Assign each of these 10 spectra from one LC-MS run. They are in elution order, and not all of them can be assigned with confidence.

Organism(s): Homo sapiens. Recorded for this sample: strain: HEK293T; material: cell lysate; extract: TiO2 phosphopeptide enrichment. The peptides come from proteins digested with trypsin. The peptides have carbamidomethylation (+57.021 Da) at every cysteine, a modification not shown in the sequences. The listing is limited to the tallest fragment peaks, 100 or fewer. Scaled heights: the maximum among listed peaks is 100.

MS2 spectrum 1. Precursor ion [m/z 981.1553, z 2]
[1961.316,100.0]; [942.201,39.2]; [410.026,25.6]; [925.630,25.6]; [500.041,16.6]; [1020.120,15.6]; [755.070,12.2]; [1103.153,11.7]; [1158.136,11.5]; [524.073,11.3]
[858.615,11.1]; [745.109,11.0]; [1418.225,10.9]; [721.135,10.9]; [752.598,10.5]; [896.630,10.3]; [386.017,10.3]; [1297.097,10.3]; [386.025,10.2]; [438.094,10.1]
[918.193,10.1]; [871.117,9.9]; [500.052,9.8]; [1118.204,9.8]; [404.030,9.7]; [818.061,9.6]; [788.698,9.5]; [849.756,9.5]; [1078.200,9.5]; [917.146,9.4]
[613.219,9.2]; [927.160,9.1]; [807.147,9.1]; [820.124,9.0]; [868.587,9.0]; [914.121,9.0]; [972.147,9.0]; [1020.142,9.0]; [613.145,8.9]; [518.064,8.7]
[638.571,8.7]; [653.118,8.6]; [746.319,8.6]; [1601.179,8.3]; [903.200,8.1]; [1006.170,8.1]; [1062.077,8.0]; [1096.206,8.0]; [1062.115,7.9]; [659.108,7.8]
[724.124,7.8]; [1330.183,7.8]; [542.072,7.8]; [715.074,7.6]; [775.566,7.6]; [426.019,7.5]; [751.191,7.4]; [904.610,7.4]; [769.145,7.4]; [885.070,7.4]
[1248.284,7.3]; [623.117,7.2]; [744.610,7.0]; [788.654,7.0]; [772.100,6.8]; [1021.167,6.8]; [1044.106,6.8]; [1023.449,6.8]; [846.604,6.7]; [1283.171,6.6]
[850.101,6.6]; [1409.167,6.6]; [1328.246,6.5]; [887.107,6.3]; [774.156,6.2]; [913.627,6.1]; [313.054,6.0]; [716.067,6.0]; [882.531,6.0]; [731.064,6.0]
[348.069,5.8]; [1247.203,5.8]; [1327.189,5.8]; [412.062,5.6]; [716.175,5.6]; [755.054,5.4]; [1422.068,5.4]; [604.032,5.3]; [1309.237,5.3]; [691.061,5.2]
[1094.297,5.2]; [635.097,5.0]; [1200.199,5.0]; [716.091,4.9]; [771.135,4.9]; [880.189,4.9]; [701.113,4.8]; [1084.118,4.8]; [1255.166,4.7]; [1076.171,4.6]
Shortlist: none found

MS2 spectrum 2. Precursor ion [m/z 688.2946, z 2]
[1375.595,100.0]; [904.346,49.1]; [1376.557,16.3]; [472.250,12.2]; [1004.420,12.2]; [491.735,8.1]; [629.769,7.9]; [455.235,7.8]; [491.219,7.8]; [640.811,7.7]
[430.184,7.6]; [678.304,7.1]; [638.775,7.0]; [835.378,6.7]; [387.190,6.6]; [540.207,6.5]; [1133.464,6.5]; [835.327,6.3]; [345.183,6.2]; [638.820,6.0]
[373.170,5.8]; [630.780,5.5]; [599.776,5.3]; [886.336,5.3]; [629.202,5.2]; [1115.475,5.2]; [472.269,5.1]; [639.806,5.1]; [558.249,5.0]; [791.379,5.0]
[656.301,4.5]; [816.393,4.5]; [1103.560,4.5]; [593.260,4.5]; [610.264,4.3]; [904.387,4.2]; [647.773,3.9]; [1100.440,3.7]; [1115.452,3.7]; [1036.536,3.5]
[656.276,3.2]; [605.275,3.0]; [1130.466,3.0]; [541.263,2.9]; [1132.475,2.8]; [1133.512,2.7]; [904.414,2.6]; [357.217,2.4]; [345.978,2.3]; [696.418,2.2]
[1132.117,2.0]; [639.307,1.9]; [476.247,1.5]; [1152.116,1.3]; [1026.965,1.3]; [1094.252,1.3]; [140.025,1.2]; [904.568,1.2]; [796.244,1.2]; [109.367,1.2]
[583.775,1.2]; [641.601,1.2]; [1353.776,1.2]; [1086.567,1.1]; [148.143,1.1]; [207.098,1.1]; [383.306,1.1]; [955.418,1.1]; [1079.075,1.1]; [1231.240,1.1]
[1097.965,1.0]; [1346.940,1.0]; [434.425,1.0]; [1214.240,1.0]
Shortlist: not identified

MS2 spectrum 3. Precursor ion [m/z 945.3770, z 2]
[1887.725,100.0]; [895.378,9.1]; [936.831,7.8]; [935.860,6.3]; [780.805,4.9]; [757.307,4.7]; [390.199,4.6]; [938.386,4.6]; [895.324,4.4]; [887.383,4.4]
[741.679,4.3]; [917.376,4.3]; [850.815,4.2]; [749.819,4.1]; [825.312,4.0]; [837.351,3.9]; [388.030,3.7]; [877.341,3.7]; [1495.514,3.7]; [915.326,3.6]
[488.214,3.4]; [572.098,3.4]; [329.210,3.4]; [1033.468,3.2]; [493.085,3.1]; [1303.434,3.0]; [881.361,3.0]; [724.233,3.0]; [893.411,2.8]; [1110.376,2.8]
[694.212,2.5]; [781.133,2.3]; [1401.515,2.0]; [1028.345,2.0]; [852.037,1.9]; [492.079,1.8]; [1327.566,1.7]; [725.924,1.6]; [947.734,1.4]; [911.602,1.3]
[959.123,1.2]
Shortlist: none found

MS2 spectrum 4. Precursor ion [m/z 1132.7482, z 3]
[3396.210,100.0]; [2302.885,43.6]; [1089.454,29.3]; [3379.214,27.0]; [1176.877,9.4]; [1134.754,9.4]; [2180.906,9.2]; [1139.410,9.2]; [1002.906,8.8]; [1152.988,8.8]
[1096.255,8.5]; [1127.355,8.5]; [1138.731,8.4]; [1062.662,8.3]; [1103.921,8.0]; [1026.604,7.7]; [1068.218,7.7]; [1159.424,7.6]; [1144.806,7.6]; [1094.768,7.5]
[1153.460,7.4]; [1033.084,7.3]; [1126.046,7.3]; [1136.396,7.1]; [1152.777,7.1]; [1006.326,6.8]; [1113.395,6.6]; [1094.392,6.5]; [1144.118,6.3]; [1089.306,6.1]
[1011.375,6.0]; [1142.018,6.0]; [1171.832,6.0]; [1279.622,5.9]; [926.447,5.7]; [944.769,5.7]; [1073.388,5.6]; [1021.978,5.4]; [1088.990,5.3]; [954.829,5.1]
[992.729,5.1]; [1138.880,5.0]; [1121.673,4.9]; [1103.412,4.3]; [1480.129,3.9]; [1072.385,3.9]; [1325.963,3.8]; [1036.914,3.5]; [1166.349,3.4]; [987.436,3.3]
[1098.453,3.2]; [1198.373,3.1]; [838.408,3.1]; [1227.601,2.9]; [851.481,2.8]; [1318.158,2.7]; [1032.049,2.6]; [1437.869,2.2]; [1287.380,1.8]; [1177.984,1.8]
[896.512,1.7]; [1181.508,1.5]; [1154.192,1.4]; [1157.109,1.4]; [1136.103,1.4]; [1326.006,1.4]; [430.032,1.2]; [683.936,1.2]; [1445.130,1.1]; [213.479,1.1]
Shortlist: unidentified

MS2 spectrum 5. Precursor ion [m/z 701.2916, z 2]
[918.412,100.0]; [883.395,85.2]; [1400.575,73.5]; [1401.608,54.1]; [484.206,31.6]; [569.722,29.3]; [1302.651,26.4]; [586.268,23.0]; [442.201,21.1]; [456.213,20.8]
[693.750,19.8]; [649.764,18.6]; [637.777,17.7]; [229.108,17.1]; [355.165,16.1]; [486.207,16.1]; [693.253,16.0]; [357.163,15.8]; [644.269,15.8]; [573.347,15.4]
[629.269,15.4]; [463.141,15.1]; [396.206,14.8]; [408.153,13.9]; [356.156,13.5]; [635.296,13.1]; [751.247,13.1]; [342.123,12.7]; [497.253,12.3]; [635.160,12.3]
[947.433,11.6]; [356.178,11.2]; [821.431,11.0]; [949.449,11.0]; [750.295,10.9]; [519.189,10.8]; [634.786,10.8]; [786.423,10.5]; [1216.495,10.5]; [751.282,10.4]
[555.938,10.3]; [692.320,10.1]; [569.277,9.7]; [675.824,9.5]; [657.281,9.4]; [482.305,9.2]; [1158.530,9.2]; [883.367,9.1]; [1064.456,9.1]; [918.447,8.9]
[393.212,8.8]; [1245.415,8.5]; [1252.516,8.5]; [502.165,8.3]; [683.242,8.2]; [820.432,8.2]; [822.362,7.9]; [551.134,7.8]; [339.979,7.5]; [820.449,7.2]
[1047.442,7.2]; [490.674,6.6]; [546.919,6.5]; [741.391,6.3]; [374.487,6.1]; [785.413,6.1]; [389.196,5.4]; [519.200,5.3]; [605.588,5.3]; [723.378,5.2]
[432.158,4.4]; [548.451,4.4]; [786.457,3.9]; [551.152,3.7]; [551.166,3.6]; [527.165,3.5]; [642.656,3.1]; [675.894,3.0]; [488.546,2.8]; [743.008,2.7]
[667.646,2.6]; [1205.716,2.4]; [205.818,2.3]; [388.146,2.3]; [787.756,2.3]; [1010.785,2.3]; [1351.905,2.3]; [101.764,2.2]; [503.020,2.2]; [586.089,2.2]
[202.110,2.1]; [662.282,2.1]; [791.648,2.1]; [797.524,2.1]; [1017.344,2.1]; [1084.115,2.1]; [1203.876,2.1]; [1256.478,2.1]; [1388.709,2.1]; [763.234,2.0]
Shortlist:
1. NASDMPETITS(+79.97)R, doubtful, 35%
2. NASDMPET(+79.97)ITSR, doubtful, 10%
3. NASDMPETIT(+79.97)SR, doubtful, 10%
Peak identities for the first candidate: [(388.15, "b(4)"), (393.21, "y(7)-H3PO4++"), (442.20, "y(7)++"), (502.17, "b(5)-NH3"), (519.19, "b(5)"), (644.27, "y(11)++"), (785.41, "y(7)-H3PO4"), (883.40, "y(7)"), (1216.50, "y(10)")]

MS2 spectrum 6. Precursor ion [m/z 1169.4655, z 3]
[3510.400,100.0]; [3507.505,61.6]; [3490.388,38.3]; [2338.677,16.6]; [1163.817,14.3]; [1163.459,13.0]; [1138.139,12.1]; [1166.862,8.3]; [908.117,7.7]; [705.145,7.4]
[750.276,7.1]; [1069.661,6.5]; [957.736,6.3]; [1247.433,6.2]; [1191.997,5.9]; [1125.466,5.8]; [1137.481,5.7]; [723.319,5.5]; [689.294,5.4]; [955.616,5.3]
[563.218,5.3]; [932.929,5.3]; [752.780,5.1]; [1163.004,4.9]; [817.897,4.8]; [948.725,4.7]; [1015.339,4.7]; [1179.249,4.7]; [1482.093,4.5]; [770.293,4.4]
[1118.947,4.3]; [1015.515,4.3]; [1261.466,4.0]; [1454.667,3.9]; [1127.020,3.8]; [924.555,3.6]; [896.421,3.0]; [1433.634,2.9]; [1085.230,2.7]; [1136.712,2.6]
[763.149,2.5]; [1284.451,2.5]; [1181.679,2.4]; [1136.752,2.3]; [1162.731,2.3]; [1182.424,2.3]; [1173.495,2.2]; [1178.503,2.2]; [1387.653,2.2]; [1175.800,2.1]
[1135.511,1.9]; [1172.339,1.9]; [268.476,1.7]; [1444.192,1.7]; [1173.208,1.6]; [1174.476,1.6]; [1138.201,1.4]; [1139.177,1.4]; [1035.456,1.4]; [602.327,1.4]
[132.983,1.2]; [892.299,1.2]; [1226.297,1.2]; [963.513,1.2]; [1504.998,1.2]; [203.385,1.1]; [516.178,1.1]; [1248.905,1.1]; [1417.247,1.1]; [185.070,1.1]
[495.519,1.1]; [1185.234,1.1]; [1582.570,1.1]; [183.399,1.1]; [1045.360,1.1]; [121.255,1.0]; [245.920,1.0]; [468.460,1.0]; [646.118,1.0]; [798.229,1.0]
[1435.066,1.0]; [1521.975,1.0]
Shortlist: no peptide assigned

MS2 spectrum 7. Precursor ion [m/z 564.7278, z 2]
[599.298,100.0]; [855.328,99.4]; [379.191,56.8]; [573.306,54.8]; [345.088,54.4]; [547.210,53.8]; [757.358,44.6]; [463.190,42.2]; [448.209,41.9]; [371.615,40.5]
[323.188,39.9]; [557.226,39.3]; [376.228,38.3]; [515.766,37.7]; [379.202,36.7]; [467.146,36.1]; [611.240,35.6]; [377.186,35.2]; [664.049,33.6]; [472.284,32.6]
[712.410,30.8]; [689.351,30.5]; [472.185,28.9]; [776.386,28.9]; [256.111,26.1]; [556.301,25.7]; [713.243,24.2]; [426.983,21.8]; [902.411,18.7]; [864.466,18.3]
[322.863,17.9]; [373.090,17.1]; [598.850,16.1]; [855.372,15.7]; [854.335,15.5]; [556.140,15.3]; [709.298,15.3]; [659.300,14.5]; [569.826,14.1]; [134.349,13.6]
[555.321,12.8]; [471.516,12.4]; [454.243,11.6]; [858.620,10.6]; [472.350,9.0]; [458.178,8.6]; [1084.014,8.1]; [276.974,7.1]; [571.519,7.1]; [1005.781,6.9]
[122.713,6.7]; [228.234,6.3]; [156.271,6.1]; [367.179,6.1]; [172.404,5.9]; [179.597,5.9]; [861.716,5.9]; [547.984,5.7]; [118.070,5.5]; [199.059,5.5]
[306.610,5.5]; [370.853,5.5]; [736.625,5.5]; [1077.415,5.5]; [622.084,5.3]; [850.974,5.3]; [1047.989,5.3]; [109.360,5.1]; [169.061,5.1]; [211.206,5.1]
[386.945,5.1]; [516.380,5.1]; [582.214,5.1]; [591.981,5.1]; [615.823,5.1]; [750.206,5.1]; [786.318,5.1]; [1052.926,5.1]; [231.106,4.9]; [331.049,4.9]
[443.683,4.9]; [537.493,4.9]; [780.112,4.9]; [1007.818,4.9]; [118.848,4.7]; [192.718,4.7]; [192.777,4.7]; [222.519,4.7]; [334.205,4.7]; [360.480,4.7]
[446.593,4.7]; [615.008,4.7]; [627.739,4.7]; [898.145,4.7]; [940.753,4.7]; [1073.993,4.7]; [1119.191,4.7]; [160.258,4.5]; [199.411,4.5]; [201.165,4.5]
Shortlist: not identified

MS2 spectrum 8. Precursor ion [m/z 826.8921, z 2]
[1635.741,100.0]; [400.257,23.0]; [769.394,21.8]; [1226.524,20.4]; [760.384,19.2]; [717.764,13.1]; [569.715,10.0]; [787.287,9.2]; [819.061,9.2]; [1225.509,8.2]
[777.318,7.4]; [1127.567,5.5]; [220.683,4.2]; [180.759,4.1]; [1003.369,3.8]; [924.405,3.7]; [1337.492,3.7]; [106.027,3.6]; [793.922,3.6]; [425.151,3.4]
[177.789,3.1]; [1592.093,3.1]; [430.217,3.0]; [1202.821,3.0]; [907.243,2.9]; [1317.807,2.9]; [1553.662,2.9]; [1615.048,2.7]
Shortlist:
1. AQARNLDQS(+79.97)GTNVAK, doubtful, 35%
2. AQARNLDQSGT(+79.97)NVAK, doubtful, 20%
Peak identities for the first candidate: [(769.39, "b(7)"), (1226.52, "y(11)")]

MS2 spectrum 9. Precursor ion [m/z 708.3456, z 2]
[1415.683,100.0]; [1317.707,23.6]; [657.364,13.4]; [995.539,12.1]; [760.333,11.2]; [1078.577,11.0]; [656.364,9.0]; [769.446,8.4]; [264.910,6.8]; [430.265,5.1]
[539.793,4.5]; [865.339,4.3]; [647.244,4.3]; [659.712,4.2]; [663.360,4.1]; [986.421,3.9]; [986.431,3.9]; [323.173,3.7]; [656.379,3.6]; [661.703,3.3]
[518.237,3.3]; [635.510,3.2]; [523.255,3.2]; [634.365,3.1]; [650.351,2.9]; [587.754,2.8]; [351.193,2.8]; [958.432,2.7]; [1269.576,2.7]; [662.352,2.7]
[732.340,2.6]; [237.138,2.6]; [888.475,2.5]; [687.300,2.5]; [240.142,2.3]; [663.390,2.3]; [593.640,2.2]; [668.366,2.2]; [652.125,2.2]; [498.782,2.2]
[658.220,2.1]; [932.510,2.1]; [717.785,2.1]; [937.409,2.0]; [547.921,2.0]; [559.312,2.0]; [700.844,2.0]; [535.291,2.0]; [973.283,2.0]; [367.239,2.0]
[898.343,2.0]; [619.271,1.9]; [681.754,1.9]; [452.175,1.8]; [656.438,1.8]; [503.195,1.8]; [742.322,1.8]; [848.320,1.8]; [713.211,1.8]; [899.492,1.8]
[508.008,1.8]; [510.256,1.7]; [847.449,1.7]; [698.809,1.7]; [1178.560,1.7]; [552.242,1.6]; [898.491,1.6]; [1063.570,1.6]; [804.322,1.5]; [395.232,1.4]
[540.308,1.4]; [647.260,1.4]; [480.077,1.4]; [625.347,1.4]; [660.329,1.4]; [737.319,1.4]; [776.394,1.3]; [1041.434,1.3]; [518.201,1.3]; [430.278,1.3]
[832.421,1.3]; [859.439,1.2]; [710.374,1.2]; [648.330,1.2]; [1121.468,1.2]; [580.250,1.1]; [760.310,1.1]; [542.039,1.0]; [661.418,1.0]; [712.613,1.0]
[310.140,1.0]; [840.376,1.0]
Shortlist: no confident match

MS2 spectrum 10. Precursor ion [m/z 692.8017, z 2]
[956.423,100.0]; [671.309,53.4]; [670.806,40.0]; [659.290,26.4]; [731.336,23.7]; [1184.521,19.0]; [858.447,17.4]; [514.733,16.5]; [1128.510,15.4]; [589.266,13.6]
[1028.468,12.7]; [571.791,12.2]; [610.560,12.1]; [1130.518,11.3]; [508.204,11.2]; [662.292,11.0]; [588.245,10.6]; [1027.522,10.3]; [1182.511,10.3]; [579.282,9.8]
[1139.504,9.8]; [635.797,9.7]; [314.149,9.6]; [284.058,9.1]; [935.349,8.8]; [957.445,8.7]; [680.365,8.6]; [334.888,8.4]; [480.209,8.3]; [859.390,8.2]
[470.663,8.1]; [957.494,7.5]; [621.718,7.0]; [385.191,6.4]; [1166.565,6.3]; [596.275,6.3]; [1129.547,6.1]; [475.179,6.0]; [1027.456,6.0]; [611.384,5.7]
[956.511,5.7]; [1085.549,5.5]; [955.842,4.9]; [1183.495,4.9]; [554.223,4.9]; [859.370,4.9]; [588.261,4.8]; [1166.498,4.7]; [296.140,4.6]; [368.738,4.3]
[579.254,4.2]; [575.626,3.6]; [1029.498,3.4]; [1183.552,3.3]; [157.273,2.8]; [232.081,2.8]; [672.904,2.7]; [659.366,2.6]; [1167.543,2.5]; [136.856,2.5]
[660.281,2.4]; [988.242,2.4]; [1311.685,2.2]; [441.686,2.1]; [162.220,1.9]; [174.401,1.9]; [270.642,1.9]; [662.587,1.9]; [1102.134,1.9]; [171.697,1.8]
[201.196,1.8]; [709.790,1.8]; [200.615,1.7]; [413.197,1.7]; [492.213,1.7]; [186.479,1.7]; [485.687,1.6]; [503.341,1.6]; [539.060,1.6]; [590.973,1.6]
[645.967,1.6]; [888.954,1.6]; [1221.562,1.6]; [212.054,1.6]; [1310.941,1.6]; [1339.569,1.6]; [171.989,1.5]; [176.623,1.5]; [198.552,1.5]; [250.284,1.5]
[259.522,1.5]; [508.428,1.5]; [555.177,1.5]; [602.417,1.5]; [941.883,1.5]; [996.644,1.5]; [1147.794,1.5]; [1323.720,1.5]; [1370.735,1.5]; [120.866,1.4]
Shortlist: unidentified